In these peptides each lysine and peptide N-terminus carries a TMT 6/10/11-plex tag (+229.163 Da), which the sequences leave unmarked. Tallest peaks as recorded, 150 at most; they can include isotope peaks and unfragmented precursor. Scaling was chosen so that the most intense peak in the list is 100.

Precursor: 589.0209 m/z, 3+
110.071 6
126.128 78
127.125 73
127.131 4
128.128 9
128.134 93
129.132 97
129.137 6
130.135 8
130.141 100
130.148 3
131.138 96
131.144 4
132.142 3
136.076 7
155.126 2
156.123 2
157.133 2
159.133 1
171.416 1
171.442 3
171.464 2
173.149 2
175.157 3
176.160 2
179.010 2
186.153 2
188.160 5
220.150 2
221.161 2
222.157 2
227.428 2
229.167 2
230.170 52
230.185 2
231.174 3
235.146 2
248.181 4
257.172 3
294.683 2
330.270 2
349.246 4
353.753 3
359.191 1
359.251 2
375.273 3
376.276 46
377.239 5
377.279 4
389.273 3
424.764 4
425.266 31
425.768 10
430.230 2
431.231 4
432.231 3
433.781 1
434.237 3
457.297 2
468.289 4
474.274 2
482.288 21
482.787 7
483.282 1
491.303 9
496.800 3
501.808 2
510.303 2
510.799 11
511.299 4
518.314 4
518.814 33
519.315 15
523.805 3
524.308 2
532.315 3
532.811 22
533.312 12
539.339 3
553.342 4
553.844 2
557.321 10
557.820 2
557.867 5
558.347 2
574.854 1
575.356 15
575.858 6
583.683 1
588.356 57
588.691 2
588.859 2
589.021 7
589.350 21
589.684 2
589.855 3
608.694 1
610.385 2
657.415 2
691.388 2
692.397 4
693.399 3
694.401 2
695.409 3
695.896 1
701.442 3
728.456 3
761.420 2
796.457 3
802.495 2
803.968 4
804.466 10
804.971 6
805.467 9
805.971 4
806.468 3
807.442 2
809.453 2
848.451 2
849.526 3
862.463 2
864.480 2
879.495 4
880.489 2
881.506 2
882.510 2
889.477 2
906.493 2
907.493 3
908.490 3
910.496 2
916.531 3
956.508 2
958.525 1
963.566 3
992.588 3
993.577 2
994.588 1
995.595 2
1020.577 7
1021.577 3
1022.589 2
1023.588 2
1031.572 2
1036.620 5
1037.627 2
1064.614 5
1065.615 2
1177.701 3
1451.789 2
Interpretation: FKDNTIPDK
Reliability: 0.99
PTMs: only the fixed ones
Molecular formula: C72[13C]12H136N15[15N]3O22
Monoisotopic mass: 1764.0390 Da
Intensity explained: 66%
Bonds covered: 7 of 8
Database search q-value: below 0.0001
Protein match: M-phase inducer phosphatase 3 (CDC25C, P30307)
Species: Homo sapiens
Residues the ladder does not order: K2-D3
Fragment matches:
130.141,tag reporter
129.132,tag reporter
131.138,tag reporter
128.134,tag reporter
126.128,tag reporter
127.125,tag reporter
230.170,whole tag
376.276,y1
425.266,b3++
532.811,b5++
482.288,b4++
533.312,b5++ M+1
425.768,b3++ M+1
491.303,y2
128.128,tag reporter
130.135,tag reporter
589.021,precursor+++
482.787,b4++ M+1
129.137,tag reporter
1036.620,a5
1064.614,b5
377.239,b1
377.279,y1 M+1
127.131,tag reporter
131.144,tag reporter
349.246,a1
849.526,b3
231.174,whole tag M+1
963.566,b4
916.531,y6
1177.701,b6
523.805,b5-H2O++
130.148,tag reporter
701.442,y4
132.142,tag reporter M+1
802.495,y5
1037.627,a5 M+1
359.251,y1-NH3
524.308,b5-H2O++ M+1
294.683,y3++
1065.615,b5 M+1
474.274,y2-NH3

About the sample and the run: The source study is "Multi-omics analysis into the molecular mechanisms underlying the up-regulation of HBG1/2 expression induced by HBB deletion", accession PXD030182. Sample organism: Homo sapiens. The sample: strain: HUDEP2; material: cells; mixed conditions: wild type and HBB knockout. Cleaved with trypsin. Fragment spectra were generated by HCD and measured on LTQ Orbitrap.